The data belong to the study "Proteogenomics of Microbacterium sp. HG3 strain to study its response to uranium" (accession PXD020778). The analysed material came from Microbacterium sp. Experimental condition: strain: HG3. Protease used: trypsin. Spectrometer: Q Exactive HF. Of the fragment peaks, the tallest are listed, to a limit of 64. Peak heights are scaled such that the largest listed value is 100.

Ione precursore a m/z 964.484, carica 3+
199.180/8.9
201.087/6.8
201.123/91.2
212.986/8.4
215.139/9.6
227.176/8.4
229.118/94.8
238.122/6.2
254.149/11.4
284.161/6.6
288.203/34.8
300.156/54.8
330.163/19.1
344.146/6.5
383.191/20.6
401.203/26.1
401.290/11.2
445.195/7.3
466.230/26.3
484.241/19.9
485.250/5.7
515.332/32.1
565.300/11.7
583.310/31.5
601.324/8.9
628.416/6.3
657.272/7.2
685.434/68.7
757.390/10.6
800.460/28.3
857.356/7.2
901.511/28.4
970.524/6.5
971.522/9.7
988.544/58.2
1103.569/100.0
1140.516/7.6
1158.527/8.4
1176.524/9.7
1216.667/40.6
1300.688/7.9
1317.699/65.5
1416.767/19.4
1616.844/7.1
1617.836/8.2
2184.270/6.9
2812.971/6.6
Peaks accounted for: 288.203 [y2+ +LR]; 401.290 [y3+ +I]; 515.332 [y4+ +N]; 628.416 [y5+ +L]; 685.434 [y6+ +G]; 800.460 [y7+ +D]; 901.511 [y8+ +T]; 988.544 [y9+ +S]; 1103.569 [y10+ +D]; 1216.667 [y11+ +I]; 1317.699 [y12+ +T]; 1416.767 [y13+ +V]; 1616.844 [y15+ +EA]; 229.118 [b2+ +DL]; 300.156 [b3+ +A]; 401.203 [b4+ +T]; 601.324 [b6+ +TV]; 1176.524 [b11+]; 970.524 [y9-H2O+]; 971.522 [y9-NH3+]; 1300.688 [y12-NH3+]; 383.191 [b4-H2O+]; 484.241 [b5-H2O+]; 583.310 [b6-H2O+]; 1158.527 [b11-H2O+]; 201.123 [a2+]; 199.180 [int IL-CO]; 201.087 [int EA]; 215.139 [int TI]; 227.176 [int IL]; 330.163 [int VTE]; 344.146 [int DEV]; 445.195 [int TDEV]; 1617.836 [y15+ isotope]
Assignment: DLATTVTETDEVEAVTIDSTDGLNILR
Estimated confidence: 99%
Modified residues: none; Calculated mass: 2890.4295 Da; Cleavages seen: 18 of 26; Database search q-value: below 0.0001; Neutral mass: 2890.430 Da